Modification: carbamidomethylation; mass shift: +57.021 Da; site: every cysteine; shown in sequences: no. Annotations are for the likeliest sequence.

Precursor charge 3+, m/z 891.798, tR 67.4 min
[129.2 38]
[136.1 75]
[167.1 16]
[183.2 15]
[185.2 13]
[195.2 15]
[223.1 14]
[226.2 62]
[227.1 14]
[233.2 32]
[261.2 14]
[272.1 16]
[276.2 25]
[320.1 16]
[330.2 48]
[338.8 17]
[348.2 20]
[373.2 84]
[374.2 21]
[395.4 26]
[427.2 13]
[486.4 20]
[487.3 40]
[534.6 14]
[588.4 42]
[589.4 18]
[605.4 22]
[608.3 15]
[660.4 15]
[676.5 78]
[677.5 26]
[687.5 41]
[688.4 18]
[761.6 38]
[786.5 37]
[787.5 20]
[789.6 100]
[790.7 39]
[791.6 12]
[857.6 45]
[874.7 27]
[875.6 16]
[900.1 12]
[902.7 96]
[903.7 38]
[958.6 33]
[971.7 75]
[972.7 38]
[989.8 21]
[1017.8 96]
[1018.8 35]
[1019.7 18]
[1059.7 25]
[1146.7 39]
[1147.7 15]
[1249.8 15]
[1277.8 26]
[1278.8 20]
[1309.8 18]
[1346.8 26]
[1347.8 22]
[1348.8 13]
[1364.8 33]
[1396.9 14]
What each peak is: y2 +KE 276.2, y3 +P 373.2, y4 +N 487.3, y5 +T 588.4, y6 +V 687.5, y7 +V 786.5, y8 +A 857.6, y9 +T 958.6, y10 +T 1059.7, y11 +S 1146.7, y12 +Y 1309.8, b2 +RY 320.1, b5 +TIA 605.4, b6 +A 676.5, b6(2+) 338.8, b7 +L 789.6, b7(2+) 395.4, b8 +L 902.7, b11 +SPY 1249.8, b12 +S(+27.99) 1364.8, b9-H2O 971.7, b12-H2O 1346.8, b16-H2O(2+) 900.1, a1 129.2, a7 761.6, immonium Y 136.1, y3+i 374.2, y5+i 589.4, b6+i 677.5, y6+i 688.4, y7+i 787.5, b7+i 790.7, b8+i 903.7, b9-H2O+i 972.7, y11+i 1147.7, b12-H2O+i 1347.8
Candidate sequences:
1. RYTIAALLSPYS(+27.99)YSTTAVVTNPKE | uncertain, 45%
2. RYTIAALLS(+27.99)PYSYSTTAVVTNPKE | uncertain, 40%
Same sequence; the site is what is uncertain.
Protein's organism: Homo sapiens | Observed mass: 2672.372 Da

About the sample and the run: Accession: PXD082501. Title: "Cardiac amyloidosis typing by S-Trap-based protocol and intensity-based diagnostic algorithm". Sample: Homo sapiens. Experimental condition: material: endomyocardial biopsy, amyloid-rich microdissected area; clinical group: cardiac amyloidosis; extract: S-Trap tryptic digest. Proteins were digested with trypsin. Setup: Orbitrap Fusion, HCD. Low-resolution MS/MS; allow 0.5 m/z on fragment masses.